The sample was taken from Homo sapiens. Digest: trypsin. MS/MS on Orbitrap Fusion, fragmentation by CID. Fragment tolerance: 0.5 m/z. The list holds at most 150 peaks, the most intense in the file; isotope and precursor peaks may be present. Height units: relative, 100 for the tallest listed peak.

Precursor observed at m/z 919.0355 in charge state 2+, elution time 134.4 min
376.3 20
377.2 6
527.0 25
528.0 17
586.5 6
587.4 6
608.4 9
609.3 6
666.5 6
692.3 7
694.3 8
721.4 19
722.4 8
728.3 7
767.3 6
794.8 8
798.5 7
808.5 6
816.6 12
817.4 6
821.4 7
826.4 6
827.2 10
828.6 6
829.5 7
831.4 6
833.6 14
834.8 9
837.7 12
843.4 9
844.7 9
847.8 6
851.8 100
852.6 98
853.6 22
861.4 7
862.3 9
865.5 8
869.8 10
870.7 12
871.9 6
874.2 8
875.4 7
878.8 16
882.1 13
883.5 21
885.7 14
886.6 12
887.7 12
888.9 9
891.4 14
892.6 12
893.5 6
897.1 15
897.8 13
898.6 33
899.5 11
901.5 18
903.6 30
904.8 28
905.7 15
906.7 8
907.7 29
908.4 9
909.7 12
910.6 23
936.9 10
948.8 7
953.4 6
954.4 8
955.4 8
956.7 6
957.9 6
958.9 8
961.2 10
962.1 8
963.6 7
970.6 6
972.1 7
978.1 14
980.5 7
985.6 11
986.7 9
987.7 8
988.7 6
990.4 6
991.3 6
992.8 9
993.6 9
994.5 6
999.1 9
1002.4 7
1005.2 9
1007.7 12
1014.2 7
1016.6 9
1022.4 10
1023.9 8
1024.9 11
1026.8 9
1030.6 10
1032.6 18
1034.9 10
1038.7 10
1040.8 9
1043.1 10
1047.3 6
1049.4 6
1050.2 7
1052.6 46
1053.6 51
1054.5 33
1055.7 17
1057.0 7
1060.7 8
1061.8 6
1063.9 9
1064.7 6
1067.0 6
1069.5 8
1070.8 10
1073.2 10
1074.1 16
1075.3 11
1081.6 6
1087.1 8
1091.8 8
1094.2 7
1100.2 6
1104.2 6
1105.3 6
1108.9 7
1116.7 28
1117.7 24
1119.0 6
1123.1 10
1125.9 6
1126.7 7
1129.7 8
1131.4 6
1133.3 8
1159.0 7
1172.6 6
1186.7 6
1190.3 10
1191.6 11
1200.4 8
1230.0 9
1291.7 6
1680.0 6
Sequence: [+229.1629]-YSQIPSVLVMNK[+229.1629]
P(correct): 90%
Formula: C78[13C]8H143N17[15N]2O22S
Error: -1.1 ppm
Explained intensity: 7%
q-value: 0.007
Protein match: GTPase Era, mitochondrial (ERAL1, O75616)
Taxon: Homo sapiens
Measured neutral mass: 1836.056 Da
Residues the ladder does not order: Y1-Q3, P5-V7, L8-N11
Labelled peaks:
376.3	y1
377.2	y1 isotope
608.4	b3
721.4	b4
722.4	b4 isotope
816.6	y5-NH3
817.4	y5-NH3 isotope
833.6	y5
834.8	y5 isotope
1116.7	y8